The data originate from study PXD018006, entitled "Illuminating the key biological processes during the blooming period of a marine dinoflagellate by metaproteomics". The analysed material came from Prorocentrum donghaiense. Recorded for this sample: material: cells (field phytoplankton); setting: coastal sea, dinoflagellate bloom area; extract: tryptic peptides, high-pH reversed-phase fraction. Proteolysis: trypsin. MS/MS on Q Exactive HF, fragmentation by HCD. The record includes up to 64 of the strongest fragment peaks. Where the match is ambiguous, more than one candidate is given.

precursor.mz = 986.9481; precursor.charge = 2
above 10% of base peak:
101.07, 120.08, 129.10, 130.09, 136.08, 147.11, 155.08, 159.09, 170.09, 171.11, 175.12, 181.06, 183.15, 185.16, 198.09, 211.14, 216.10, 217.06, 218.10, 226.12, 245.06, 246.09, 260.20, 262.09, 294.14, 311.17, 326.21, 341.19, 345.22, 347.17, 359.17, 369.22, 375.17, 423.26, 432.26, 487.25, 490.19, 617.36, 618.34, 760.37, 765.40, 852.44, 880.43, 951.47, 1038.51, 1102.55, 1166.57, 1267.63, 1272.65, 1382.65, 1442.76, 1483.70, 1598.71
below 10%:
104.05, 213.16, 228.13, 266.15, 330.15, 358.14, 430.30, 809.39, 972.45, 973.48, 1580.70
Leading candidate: M(+15.99)NIDTDTQWAYWSGIR
Est. probability: 0.99
Lower-ranked matches: n/a
Mods: oxidation on M1
Elemental formula: C87H125N23O28S
Precursor error: +1.6 ppm
Share of listed intensity explained: 57%
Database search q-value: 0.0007
From protein: fructose-bisphosphate aldolase (PCOR1329_LOCUS50100, A0ABN9UNC9)
Protein positions: 1378-1393
Measured neutral mass: 1971.882 Da
Residues whose order the peaks leave open: M1-N2, A10-Y11, G14-I15
What each peak is:
| m/z | ion |
|---|---|
| 101.07 | immonium Q |
| 104.05 | immonium M |
| 136.08 | immonium Y |
| 159.09 | immonium W |
| 171.11 | internal GI |
| 175.12 | y1 |
| 198.09 | b2-CH4SO |
| 228.13 | internal NI |
| 245.06 | b2-NH3 |
| 262.09 | b2 |
| 311.17 | b3-CH4SO |
| 345.22 | y3 |
| 347.17 | a3 |
| 358.14 | b3-NH3 |
| 375.17 | b3 |
| 432.26 | y4 |
| 490.19 | b4 |
| 618.34 | y5 |
| 852.44 | y7 |
| 1038.51 | y8 |
| 1166.57 | y9 |
| 1267.63 | y10 |
| 1382.65 | y11 |
| 1483.70 | y12 |
| 1580.70 | y13-H2O |
| 1598.71 | y13 |